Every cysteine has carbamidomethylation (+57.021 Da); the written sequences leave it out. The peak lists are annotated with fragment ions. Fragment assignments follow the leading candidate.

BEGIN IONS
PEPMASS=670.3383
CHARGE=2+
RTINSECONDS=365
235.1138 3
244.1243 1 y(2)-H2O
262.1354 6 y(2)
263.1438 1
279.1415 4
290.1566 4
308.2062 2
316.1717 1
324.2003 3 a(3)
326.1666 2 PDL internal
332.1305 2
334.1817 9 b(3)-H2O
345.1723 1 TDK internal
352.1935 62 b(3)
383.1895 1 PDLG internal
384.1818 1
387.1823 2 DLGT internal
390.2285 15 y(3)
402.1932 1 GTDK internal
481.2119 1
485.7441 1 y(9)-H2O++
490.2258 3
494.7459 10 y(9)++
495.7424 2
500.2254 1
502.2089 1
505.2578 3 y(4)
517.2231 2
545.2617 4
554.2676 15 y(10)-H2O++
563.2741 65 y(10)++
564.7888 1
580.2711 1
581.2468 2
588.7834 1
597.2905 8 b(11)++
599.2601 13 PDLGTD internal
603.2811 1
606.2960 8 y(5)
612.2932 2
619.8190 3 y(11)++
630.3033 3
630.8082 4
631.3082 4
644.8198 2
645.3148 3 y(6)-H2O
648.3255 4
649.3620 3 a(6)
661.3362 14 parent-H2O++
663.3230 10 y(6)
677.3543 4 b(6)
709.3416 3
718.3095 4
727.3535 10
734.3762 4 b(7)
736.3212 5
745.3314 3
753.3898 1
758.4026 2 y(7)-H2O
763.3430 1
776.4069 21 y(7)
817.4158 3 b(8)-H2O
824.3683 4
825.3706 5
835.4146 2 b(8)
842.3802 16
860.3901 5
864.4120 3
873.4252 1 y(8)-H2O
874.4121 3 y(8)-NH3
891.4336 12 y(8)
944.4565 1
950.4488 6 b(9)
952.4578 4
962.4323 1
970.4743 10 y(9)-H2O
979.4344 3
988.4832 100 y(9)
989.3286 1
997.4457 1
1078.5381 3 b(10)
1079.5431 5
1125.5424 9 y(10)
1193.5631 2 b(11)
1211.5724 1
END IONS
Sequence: TLHPDLGTDKDK
Estimated probability: 99%
Elemental formula: C57H94N16O21; Calculated mass: 1338.6779 Da; Error: -11.9 ppm; Explained intensity: 76%; Backbone bonds with an ion: 11 of 11; Observed mass: 1338.662 Da

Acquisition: Washed sperm were sonicated in lysis buffer, and protein was quantified by BCA and digested with trypsin. Peptides were separated on a 25 cm C18 column with a nanoElute UHPLC and analysed label-free on a timsTOF Pro in PASEF mode. Recorded for this sample: organism: Macaca fascicularis; material: sperm. Protein cleavage by trypsin. Acquisition was done on timsTOF Pro.